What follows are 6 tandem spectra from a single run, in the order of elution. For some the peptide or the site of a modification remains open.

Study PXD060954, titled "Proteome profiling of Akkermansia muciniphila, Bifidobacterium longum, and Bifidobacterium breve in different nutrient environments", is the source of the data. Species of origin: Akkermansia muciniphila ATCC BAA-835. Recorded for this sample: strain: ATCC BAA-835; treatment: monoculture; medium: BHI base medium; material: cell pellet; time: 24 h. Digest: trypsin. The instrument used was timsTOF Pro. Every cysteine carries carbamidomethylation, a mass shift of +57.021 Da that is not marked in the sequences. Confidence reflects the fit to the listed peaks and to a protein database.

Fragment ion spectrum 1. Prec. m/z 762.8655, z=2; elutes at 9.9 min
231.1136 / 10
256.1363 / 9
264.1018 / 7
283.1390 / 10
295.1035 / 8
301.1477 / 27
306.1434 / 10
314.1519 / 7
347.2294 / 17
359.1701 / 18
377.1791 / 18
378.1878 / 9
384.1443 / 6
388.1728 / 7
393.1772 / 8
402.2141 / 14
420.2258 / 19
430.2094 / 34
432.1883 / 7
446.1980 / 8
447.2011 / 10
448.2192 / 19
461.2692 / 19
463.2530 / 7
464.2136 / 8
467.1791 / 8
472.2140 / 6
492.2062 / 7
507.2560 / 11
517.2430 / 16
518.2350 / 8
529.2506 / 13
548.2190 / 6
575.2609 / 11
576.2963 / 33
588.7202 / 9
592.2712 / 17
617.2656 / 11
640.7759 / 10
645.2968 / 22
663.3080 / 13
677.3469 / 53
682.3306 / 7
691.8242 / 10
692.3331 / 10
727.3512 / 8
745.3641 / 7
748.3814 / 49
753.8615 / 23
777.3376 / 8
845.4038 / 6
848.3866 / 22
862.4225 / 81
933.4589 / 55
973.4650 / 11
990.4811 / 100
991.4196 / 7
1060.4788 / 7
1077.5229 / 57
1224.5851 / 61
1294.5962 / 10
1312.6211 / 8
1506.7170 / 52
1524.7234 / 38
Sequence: AAASFSGANATN(+0.98)NTVK [good, 85%]; else AAASFSGANATNN(+0.98)TVK [speculative, 10%]
The peaks do not settle the modification site.
Modifications: deamidation on N12 | Chemical formula: C63H101N19O25 | Protein's organism: Akkermansia muciniphila
Fragment matches (best match): 990.4811 (y10); 862.4225 (y8); 1224.5851 (y12); 1077.5229 (y11); 933.4589 (y9); 677.3469 (y6); 748.3814 (y7); 1524.7234 (precursor); 430.2094 (b5-H2O); 576.2963 (y5); 301.1477 (b4); 753.8615 (precursor-H2O++); 645.2968 (b8-H2O); 848.3866 (b10); 420.2258 (a5); 461.2692 (y4); 448.2192 (b5); 377.1791 (internal AASF); 347.2294 (y3); 592.2712 (b7); 517.2430 (b6-H2O); 663.3080 (b8); 973.4650 (y10-NH3); 1294.5962 (y13-NH3); 691.8242 (y14++); 283.1390 (b4-H2O); 306.1434 (internal ASF); 393.1772 (internal ASFS); 727.3512 (y15++); 777.3376 (b9); 1060.4788 (y11-NH3); 845.4038 (y8-NH3)

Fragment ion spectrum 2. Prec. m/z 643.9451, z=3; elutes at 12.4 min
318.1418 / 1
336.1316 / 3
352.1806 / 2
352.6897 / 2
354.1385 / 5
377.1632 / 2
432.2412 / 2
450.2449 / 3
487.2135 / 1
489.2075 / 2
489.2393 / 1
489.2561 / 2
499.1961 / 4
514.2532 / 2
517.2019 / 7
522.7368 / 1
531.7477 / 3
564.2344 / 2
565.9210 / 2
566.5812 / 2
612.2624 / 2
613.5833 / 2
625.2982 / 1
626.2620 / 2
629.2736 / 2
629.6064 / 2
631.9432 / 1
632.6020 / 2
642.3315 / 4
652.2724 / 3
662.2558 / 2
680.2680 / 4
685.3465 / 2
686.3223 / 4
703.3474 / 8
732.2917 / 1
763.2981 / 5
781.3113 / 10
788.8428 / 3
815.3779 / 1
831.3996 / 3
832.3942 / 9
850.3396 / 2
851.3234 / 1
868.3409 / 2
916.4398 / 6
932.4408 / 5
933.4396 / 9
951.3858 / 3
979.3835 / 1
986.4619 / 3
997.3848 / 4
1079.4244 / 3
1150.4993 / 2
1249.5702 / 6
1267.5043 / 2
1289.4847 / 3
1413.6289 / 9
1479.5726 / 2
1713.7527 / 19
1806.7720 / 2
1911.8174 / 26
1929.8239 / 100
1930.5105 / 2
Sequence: TDHYYTSETEN(-17.03)VGQFR [fair, 70%]; else none of these [speculative, 30%]
Fragment matches: 1929.8239 (precursor); 1713.7527 (y14); 781.3113 (b6); 832.3942 (y7); 933.4396 (y8); 1413.6289 (y12); 703.3474 (y6); 517.2019 (b4); 354.1385 (b3); 763.2981 (b6-H2O); 680.2680 (b5); 686.3223 (y6-NH3); 499.1961 (b8++); 997.3848 (b8); 652.2724 (a5); 450.2449 (y3); 788.8428 (y13++); 336.1316 (b3-H2O); 531.7477 (y9++); 868.3409 (b7); 489.2561 (y4-H2O); 850.3396 (b7-H2O); 489.2075 (a4); 662.2558 (b5-H2O); 352.1806 (y6++); 522.7368 (y9-H2O++); 979.3835 (b8-H2O); 815.3779 (y7-NH3); 732.2917 (b13-NH3++)

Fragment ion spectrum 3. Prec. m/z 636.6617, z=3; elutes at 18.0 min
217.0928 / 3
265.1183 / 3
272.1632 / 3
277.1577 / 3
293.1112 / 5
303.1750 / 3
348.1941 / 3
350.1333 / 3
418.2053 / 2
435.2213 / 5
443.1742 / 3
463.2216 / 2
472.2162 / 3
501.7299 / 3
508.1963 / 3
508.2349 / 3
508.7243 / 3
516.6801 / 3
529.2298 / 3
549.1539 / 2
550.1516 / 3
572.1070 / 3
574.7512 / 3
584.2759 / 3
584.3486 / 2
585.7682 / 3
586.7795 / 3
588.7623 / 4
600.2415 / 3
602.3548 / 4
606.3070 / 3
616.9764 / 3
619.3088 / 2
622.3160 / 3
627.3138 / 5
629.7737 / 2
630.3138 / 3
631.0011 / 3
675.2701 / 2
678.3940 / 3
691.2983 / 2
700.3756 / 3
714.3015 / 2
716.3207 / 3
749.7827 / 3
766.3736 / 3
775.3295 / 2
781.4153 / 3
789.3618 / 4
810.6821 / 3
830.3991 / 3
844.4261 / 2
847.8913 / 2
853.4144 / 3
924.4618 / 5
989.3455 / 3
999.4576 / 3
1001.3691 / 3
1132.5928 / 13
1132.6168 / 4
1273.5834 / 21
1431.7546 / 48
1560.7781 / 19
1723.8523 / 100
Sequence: no reliable match

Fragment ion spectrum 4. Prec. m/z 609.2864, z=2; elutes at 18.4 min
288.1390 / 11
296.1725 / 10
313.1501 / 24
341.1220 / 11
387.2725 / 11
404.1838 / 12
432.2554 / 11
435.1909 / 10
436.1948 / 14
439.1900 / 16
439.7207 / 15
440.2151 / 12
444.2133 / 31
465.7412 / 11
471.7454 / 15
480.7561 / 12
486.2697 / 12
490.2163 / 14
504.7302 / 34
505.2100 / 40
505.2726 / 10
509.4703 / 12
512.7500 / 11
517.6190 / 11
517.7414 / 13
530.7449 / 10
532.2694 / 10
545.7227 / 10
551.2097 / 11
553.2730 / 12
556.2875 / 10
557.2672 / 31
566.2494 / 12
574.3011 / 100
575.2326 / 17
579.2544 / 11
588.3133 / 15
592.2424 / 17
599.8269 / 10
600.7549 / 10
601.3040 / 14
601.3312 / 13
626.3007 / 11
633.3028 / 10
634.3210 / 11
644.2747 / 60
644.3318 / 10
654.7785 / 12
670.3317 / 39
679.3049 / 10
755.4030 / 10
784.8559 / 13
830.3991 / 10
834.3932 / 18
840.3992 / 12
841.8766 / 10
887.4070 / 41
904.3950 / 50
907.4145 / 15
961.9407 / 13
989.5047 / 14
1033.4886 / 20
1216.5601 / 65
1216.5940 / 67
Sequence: ANKPYPM(+15.99)SFF [tentative, 40%]; else none of these [tentative, 60%]
Fragment matches: 574.3011 (b5); 644.2747 (y5); 904.3950 (y7); 887.4070 (b8-H2O); 505.2100 (internal PYPM(+15.99)); 444.2133 (b8-H2O++); 557.2672 (b5-NH3); 313.1501 (y2); 592.2424 (internal PYPM(+15.99)S); 517.7414 (b9-H2O++); 486.2697 (internal KPYP); 296.1725 (b3-H2O); 556.2875 (b5-H2O)

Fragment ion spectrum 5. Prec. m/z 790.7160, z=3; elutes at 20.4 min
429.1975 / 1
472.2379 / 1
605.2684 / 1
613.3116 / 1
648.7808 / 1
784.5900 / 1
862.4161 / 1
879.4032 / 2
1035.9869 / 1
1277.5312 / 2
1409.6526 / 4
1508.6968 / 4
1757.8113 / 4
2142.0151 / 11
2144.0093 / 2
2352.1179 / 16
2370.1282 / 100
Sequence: EVAEALADSTAISIVGGGDSVTAAK + a potassium ion in place of a proton (+37.956 Da) (site open) [tentative, 40%]; else none of these [tentative, 60%]
Fragment matches: 2370.1282 (precursor); 2142.0151 (y23); 1757.8113 (y19); 1508.6968 (b15); 1409.6526 (b14); 879.4032 (y19++); 862.4161 (y10); 429.1975 (b4); 472.2379 (y11-H2O++); 1035.9869 (y22++); 613.3116 (b6)

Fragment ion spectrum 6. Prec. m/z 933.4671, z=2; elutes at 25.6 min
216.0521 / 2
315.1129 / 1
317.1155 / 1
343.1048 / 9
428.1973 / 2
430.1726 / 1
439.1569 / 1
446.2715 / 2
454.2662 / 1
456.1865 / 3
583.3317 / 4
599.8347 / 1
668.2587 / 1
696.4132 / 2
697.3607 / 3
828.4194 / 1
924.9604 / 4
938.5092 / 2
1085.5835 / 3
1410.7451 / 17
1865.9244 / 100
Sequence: CAQ(-17.03)LPDIFQNIHLASR [fair, 75%]; else none of these [speculative, 25%]
Fragment matches: 1865.9244 (precursor); 1410.7451 (y12); 343.1048 (b3); 924.9604 (precursor-NH3++); 583.3317 (y5); 456.1865 (b4); 697.3607 (y12-NH3++); 1085.5835 (y9); 938.5092 (y8); 428.1973 (a4); 696.4132 (y6); 446.2715 (y4); 668.2587 (b6); 599.8347 (y10++); 315.1129 (a3); 439.1569 (b4-NH3)